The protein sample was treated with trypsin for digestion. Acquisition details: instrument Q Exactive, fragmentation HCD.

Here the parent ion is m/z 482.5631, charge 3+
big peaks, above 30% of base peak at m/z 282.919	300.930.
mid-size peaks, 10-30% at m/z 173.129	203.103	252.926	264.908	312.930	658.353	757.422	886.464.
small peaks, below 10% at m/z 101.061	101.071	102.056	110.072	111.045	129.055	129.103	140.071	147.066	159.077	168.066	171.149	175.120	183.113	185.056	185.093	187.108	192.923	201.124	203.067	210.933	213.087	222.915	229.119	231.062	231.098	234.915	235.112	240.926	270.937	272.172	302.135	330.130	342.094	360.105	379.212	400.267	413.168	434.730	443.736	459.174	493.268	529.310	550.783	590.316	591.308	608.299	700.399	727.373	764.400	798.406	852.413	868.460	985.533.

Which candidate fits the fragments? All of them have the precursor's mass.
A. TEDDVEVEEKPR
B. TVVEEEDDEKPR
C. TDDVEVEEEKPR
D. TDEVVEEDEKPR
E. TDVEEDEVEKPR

Answer: A

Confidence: secure
Peak annotations:
  175.120 y1
  272.172 y2
  400.267 y3
  529.310 y4
  658.353 y5
  757.422 y6
  379.212 y6(2+)
  886.464 y7
  443.736 y7(2+)
  985.533 y8
  493.268 y8(2+)
  550.783 y9(2+)
  608.299 y10(2+)
  231.098 b2
  868.460 y7-18
  434.730 y7-18(2+)
  213.087 b2-18
  203.103 a2
  330.130 int(DDV)
  342.094 int(EDD-18)
  360.105 int(EDD)
  459.174 int(EDDV)
  102.056 imm E